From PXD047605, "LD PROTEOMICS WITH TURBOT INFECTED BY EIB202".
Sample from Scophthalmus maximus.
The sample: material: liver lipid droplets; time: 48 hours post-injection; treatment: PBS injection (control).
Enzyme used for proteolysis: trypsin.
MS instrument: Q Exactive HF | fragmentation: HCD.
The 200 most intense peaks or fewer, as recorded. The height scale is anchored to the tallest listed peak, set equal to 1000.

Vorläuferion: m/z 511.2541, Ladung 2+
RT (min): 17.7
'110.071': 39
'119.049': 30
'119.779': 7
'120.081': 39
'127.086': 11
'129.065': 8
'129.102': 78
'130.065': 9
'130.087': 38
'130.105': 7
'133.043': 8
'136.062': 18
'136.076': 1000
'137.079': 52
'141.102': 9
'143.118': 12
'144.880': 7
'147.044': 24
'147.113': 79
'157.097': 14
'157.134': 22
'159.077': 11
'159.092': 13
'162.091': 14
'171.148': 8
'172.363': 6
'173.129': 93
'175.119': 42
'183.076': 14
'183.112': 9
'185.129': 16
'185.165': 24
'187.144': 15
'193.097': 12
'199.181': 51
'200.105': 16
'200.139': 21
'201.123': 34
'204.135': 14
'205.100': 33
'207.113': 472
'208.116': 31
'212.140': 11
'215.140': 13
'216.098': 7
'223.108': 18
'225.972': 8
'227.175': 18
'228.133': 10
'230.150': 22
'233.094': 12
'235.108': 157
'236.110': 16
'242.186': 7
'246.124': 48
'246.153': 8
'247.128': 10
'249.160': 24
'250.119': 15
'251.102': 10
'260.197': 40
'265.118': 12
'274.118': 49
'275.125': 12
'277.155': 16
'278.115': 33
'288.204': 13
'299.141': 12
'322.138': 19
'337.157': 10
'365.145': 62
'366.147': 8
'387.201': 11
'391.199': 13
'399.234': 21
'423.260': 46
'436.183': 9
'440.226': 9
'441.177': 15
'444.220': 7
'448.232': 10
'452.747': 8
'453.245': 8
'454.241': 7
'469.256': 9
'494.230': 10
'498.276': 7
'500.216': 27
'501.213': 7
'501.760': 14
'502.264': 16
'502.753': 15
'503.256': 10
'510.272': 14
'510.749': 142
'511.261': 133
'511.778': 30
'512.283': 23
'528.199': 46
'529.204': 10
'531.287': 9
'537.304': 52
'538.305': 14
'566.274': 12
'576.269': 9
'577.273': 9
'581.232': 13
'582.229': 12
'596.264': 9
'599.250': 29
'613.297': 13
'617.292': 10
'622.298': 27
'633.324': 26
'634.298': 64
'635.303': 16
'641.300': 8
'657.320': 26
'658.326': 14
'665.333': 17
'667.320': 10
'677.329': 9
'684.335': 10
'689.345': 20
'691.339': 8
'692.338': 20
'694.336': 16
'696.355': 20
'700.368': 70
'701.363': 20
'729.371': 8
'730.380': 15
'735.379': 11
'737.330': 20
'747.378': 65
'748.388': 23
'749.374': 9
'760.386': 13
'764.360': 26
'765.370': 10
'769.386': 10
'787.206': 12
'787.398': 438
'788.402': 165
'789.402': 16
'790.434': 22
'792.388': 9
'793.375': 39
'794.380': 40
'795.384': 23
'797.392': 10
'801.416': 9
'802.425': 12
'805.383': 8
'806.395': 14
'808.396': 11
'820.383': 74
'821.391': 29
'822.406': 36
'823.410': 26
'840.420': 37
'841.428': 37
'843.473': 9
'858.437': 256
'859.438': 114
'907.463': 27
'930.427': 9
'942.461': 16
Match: YASYNYLK, 99%
Error: +2.0 ppm
Share of listed intensity explained: 58%
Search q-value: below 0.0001
Precursor neutral mass: 1020.494 Da
Residues the ladder does not order: none
Annotated peaks: immonium Y (136.076); a2 (207.113); y6 (787.398); y7 (858.437); y6 13C (788.402); b2 (235.108); y7 13C (859.438); y1 (147.113); y1-H2O (129.102); y5 (700.368); SYN internal (365.145); immonium Y 13C (137.079); y4 (537.304); y3 (423.260); y2 (260.197); y1-NH3 (130.087); y7-H2O (840.420); y7-H2O 13C (841.428); YN internal (278.115); a2 13C (208.116); b5 (599.250); YL-CO internal (249.160); b3 (322.138); SY-CO internal (223.108); y6 13C2 (789.402); YL internal (277.155); b2 13C (236.110); YN-CO internal (250.119); YNY internal (441.177); y4 13C (538.305); NYL internal (391.199); b5-H2O (581.232); SY-H2O internal (233.094); AS internal (159.077); y6-H2O (769.386); SY internal (251.102); ASYN internal (436.183); SYN internal 13C (366.147); y1-H2O 13C (130.105); y2-H2O (242.186)